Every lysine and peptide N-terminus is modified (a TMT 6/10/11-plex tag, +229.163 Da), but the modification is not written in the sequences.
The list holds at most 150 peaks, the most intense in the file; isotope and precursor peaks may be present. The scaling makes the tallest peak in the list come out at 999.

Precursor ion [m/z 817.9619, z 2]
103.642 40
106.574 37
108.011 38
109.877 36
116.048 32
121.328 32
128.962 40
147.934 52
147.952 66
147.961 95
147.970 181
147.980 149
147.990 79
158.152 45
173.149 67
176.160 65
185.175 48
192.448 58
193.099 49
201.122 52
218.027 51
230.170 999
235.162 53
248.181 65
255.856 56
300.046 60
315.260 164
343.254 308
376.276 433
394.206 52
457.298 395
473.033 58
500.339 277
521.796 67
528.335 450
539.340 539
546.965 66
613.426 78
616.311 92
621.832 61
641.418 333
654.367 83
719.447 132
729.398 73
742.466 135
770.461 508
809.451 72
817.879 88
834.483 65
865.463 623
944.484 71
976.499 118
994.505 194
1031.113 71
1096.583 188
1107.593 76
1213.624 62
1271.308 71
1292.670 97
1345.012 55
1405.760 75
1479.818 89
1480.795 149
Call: LNAIEPNDYK (high)
Molecular formula: C68[13C]8H121N15[15N]2O22
Theoretical neutral mass: 1633.9081 Da
Share of listed intensity explained: 67%
Bonds covered: 8 of 9
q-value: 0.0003
From protein: Gamma-glutamylcyclotransferase (GGCT, A0A8C0Q547)
Organism: Canis lupus
Precursor neutral mass: 1633.909 Da
Order not shown by the fragments: P6-N7
Identified fragments: 230.17 cleaved tag; 315.26 a_1; 343.25 b_1; 376.28 y_1; 457.30 b_2; 500.34 a_3; 528.34 b_3; 539.34 y_2; 613.43 a_4; 641.42 b_4; 654.37 y_3; 742.47 a_5; 770.46 b_5; 809.45 p-NH3 2+; 865.46 y_5; 976.50 y_6-H2O; 994.51 y_6; 1096.58 b_8; 1107.59 y_7; 1292.67 y_9

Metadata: Species sampled: Canis lupus familiaris. Conditions of this sample: strain: MDCK-II. The peptides come from proteins digested with trypsin. For these measurements the instrument was Orbitrap Fusion Lumos.